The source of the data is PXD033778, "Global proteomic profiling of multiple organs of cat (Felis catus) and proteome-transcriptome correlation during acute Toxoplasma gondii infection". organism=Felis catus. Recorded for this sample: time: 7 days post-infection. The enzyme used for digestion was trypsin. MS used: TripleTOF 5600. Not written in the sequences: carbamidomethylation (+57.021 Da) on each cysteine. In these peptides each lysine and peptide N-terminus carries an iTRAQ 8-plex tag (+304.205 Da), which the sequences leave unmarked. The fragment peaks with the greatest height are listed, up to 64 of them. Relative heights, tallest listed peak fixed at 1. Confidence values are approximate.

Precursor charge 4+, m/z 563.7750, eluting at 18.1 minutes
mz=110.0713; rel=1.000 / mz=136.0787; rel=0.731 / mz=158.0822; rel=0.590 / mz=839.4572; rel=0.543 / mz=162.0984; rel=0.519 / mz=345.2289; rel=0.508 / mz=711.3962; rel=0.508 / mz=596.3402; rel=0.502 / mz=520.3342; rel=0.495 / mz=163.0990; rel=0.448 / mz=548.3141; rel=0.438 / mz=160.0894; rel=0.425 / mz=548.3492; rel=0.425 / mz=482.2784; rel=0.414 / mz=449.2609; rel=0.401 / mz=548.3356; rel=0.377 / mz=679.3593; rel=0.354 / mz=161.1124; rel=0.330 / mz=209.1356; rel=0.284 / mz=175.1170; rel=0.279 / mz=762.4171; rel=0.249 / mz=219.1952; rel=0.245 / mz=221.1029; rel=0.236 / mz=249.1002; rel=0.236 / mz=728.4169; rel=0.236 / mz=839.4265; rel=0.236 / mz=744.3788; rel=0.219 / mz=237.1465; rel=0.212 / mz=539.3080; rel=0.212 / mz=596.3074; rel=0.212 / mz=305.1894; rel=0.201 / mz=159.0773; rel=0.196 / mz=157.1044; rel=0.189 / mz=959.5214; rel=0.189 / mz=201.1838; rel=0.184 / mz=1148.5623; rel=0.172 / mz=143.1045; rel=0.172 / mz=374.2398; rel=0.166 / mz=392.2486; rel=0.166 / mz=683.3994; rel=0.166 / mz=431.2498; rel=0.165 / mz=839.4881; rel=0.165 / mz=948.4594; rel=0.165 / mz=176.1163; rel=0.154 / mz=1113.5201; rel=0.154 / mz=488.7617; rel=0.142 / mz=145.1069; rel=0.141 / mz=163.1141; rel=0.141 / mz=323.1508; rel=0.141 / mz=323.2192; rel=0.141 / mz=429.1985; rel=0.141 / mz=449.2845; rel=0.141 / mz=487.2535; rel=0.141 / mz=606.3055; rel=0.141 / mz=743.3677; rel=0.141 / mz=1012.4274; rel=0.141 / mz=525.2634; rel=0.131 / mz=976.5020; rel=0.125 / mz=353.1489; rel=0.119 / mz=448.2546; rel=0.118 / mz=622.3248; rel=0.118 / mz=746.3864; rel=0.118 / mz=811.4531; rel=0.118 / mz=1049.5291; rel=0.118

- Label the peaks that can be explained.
  110.0713 (immonium H), 839.4572 (b5), 345.2289 (y3), 711.3962 (b4), 520.3342 (a3), 482.2784 (y4), 449.2609 (b2), 548.3356 (b3), 679.3593 (y7-64), 175.1170 (y1), 539.3080 (y5), 392.2486 (b1), 683.3994 (a4), 431.2498 (b2-18), 488.7617 (b6^2), 743.3677 (y7), 976.5020 (b6)

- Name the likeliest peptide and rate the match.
  SGVYQHVTGEM[Oxidation]M[Oxidation]GGHAVR (99%)

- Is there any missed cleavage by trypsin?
  No site was missed.

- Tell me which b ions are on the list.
  b1, b2, b3, b4, b5 and b6.

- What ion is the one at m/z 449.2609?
  Peak m/z 449.2609 -> b2: the first 2 residues (SG), charge 1+.